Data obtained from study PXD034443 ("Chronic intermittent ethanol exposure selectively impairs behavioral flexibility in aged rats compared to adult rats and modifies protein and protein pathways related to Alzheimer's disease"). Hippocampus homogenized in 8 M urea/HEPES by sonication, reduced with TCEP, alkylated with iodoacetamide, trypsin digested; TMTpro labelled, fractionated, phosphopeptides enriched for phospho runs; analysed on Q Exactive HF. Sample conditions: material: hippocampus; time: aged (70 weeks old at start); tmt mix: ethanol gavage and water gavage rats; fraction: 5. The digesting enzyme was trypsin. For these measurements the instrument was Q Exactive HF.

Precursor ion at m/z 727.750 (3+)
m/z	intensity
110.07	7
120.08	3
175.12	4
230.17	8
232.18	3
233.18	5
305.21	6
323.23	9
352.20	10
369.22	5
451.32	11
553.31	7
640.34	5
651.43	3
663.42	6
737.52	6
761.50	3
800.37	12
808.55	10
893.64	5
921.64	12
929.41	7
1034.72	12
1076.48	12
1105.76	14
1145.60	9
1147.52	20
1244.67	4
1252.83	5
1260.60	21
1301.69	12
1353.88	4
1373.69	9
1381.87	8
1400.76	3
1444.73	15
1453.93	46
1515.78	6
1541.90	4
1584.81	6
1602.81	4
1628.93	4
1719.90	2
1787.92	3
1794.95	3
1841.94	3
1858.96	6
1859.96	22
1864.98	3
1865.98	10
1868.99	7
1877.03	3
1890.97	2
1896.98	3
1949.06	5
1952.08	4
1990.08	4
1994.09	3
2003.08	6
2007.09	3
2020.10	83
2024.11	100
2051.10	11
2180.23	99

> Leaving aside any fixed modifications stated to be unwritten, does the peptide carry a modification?
Yes, specifically a TMTpro tag on the N-terminus, a TMTpro tag on K1 and carbamidomethylation on C8.

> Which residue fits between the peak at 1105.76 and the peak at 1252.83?
Between the peaks lies a gap of 147.07, matching phenylalanine (F), for which the residue mass is 147.07.

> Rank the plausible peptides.
[+304.2071]-K[+304.2071]AILAFEC[+57.0215]SPSPPR, 99%

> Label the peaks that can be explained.
F immonium = 120.08; y1 = 175.12; cleaved tag = 305.21; y3-17 = 352.20; y3 = 369.22; y5 = 553.31; y6 = 640.34; b1 = 737.52; y7 = 800.37; b2 = 808.55; a3 = 893.64; b3 = 921.64; y8 = 929.41; b4 = 1034.72; y9 = 1076.48; b5 = 1105.76; y10 = 1147.52; b6 = 1252.83; y11 = 1260.60; a7 = 1353.88; y12 = 1373.69; b7 = 1381.87; y13 = 1444.73; b8 = 1541.90; b9 = 1628.93

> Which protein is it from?
XK-related protein 4 (Xkr4, Q5GH59), residues 615 to 628 (shared; other genes: 1).

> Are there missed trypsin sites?
1 altogether: after K1.

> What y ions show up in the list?
y1, y3, y5, y6, y7, y8, y9, y10, y11, y12 and y13.